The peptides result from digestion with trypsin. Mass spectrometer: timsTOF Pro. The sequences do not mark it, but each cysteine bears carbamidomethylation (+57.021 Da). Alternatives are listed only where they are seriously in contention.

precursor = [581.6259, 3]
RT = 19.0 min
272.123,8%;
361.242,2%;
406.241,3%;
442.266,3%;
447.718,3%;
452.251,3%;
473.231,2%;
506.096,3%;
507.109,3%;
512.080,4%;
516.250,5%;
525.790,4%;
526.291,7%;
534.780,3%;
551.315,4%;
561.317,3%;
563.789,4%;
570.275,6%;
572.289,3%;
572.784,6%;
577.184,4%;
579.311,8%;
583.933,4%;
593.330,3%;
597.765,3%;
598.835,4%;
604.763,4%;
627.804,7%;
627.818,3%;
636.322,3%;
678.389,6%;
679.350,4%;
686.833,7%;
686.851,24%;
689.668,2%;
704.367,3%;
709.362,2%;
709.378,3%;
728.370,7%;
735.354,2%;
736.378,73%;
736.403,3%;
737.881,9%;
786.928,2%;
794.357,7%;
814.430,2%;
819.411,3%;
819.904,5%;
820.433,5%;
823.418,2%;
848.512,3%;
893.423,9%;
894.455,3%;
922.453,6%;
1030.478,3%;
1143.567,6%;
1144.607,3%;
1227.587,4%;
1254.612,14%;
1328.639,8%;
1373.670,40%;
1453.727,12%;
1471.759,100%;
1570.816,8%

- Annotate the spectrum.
  y7+ 794.357 | y8+ +V 893.423 | y9+ +H 1030.478 | y10+ +L 1143.567 | y10++ 572.289 | y11++ +Q 636.322 | y12++ +T 686.851 | y13+ +V 1471.759 | y13++ 736.378 | y14+ +V 1570.816 | y15++ +G 814.430 | b3+ +DGV 272.123 | y10-NH3++ 563.789 | y11-NH3+ 1254.612 | y11-NH3++ 627.804 | y13-H2O+ 1453.727 | int VTQL 442.266

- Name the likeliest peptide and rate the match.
  DGVVTQLHVEDAGQFK (confident)

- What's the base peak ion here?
  At m/z 1471.759 the ion is y13+, which denotes the last 13 residues (VTQLHVEDAGQFK), charge 1+.

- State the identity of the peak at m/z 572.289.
  The peak at m/z 572.289 comes from y10++, that is, the last 10 residues (LHVEDAGQFK), charge 2+.

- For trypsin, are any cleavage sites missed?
  Missed sites: 0.